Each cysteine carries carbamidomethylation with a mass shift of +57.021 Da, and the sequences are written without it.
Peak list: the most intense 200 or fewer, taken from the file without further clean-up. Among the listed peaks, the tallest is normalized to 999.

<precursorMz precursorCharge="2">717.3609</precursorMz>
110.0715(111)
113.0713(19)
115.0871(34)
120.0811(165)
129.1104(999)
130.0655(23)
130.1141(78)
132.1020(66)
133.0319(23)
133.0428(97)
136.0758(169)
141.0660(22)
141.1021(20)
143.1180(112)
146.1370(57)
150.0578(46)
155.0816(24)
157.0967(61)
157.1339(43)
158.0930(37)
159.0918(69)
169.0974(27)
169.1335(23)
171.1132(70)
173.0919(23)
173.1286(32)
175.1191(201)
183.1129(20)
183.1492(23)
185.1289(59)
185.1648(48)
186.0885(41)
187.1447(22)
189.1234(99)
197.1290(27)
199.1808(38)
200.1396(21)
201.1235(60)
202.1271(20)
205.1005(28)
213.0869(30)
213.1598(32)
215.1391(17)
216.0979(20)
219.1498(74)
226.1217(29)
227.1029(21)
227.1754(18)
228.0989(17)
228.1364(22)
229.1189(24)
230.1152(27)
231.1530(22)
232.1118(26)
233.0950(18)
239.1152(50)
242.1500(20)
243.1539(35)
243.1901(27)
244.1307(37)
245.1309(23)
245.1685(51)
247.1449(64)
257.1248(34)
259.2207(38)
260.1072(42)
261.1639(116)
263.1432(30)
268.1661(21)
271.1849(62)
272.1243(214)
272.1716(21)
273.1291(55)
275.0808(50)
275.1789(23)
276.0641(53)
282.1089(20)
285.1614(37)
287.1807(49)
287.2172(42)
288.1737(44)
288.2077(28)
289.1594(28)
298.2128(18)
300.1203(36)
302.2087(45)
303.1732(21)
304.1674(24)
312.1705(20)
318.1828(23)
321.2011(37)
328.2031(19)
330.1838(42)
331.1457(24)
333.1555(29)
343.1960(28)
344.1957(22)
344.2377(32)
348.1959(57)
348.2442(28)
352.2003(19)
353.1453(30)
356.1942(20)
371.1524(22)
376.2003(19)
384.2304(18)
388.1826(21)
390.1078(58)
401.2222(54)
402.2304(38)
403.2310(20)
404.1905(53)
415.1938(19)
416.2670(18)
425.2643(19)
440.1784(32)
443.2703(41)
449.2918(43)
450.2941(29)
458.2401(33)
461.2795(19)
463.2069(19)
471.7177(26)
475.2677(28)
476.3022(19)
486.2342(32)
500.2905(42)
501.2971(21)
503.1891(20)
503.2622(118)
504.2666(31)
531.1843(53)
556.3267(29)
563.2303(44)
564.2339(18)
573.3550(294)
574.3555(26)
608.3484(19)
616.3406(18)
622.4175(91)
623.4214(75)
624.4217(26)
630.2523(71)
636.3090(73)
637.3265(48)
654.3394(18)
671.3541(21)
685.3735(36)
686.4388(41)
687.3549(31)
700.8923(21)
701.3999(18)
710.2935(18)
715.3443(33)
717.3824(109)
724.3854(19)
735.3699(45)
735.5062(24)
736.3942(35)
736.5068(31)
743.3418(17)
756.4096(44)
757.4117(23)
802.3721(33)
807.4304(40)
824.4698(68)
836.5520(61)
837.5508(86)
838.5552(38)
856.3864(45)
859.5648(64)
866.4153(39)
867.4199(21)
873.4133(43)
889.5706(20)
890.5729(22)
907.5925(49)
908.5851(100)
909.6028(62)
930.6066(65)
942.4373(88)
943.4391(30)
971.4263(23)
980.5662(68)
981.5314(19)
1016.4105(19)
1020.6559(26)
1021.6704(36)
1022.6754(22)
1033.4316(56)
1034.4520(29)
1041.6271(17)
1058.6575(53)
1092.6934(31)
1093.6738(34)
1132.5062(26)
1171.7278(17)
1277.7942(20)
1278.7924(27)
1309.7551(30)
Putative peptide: VFANAPDSACVIGL (0.90)
Mods: only the fixed ones
Calculated mass: 1432.7021 Da
Taxon: Homo sapiens
Observed mass: 1432.707 Da
Residues the ladder does not order: V1-F2, N4-A5, P6-D7
Peaks accounted for: 120.0811 imm(F) | 503.2622 b5 | 189.1234 y2 | 133.0428 imm(C(cam)) | 219.1498 a2 | 171.1132 y2-H2O | 132.1020 y1 | 247.1449 b2 | 1033.4316 b10 | 302.2087 y3 | 856.3864 b9-NH3 | 873.4133 b9 | 802.3721 b8 | 715.3443 b7 | 486.2342 b5-NH3 | 504.2666 b5 M+1 | 475.2677 a5 | 1132.5062 b11 | 318.1828 b3 | 415.1938 b4-NH3 | 1016.4105 b10-NH3

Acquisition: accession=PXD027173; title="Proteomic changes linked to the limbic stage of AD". Sample organism: Homo sapiens. Conditions of this sample: material: brain tissue, entorhinal cortex; clinical group: Alzheimer's disease (Braak stage III-IV); extract: NAS-d3 chemical acetylation, unenriched peptides (global proteome and acetylome). Proteolysis was carried out with trypsin. For these measurements the instrument was Q Exactive HF and fragmentation was done by HCD.